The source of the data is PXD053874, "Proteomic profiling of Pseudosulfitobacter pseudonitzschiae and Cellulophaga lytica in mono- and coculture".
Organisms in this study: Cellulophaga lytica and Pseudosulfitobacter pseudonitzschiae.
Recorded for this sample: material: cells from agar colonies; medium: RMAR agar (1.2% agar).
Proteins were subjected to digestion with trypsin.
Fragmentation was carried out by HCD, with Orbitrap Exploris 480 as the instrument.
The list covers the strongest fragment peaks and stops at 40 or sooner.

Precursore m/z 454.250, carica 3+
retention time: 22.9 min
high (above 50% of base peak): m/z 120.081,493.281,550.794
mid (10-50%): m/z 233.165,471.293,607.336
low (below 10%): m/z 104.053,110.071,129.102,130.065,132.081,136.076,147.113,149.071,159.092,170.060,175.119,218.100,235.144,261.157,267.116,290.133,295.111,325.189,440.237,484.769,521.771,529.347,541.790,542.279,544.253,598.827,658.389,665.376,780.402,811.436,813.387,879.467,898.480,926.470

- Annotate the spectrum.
  175.119 = y1 +R | 529.347 = y4 +QLI | 658.389 = y5 +E | 493.281 = y8^2 +GNR | 550.794 = y9^2 +D | 607.336 = y10^2 +L | 261.157 = b2 +FL | 484.769 = y8-NH3^2 | 541.790 = y9-H2O^2 | 542.279 = y9-NH3^2 | 598.827 = y10-NH3^2 | 233.165 = a2 | 120.081 = imm F

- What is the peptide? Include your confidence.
  FLDGNREQLIR
Reliability: 99%
Lower-ranked matches: n/a
Looks chimeric with: WMYVDGHPINK (3+, m/z 453.89): 147.113 = y1 | 471.293 = y4 | 665.376 = y6 | 780.402 = y7 | 879.467 = y8